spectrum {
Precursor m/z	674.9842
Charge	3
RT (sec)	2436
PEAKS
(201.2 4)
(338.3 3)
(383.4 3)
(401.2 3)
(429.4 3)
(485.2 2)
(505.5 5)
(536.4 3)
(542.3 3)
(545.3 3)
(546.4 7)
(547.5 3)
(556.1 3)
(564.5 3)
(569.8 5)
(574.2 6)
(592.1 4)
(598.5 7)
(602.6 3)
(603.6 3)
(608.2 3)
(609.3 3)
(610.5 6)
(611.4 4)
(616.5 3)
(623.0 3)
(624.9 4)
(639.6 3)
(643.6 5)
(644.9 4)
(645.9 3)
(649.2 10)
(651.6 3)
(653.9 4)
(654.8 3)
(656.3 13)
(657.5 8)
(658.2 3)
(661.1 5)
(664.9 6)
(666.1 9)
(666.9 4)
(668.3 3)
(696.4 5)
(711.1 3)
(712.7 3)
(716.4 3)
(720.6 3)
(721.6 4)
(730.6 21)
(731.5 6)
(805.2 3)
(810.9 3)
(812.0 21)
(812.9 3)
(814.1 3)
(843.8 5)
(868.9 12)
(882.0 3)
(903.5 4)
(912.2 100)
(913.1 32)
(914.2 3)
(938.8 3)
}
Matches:
1. SISLYYTGEKGQN(deam)QDYR (0.55)
2. SISLYYTGEKGQNQ(deam)DYR (0.30)
3. SISLYYTGEKGQ(deam)NQDYR (0.10)
The fragments leave the site open.
Protein: Nucleolin (NCL, P19338)
Measured neutral mass: 2021.931 Da
Annotation, taking the likeliest candidate:
y15++: 912.2
y12++: 730.6
y13++: 812.0
b12-NH3++: 656.3
y14++: 868.9
y11++: 649.2
y5: 696.4
b2: 201.2
y2: 338.3
b4: 401.2

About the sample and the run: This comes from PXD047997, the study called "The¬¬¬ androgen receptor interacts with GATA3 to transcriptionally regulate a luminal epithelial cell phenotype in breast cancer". The sample material stems from Homo sapiens. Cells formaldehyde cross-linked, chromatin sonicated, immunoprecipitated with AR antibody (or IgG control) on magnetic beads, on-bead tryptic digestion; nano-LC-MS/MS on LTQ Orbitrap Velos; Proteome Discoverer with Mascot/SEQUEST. Conditions of this sample: material: breast cancer cell line chromatin; extract: chromatin immunoprecipitation (RIME). Cleavage enzyme: trypsin. Instrument and fragmentation method: LTQ Orbitrap Velos, CID. The fragment scans are low resolution (about ±0.5 m/z).